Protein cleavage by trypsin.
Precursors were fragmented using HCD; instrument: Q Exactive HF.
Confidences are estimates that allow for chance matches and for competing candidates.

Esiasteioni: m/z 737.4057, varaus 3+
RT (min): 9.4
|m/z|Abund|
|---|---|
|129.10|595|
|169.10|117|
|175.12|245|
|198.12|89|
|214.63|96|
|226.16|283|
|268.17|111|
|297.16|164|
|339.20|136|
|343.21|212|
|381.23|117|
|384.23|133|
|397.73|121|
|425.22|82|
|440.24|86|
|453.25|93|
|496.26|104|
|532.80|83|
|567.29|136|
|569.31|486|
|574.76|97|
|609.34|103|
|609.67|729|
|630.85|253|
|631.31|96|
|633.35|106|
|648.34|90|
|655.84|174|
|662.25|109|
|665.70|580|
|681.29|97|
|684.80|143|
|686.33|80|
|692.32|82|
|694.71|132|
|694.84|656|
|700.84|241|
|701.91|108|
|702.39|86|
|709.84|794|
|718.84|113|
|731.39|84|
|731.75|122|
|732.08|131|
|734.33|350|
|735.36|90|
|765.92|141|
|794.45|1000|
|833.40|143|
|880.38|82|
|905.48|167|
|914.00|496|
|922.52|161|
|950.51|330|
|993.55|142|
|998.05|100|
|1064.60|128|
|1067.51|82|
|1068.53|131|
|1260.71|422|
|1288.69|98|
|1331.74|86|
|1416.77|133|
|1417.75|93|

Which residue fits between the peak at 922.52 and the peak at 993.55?
The residue matching the gap of 71.03 is alanine (A), residue mass 71.04.

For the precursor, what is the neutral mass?
A neutral mass of 2209.195 Da follows from (m/z − 1.00728) × 3.

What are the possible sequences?
KSPAPAQQAAPVAAQPKPEPAR
Confidence: almost certain
Competing matches: none close

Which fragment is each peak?
internal PA 169.10; y1 175.12; b2-18 198.12; internal PK 226.16; internal APV 268.17; internal PAQ 297.16; internal AAPV 339.20; y3 343.21; b4 384.23; y7^2 397.73; internal PAQQ 425.22; b9^2 440.24; y8-17^2 453.25; internal PAQQA 496.26; y10^2 532.80; internal PAQQAA 567.29; y5 569.31; b13^2 609.34; y12^2 630.85; y20^3 665.70; y21^3 694.71; y15^2 765.92; y7 794.45; y8-17 905.48; y18^2 914.00; y8 922.52; b10 950.51; y9 993.55; y20^2 998.05; y10 1064.60; y12 1260.71; b14 1288.69; y13 1331.74; b15 1416.77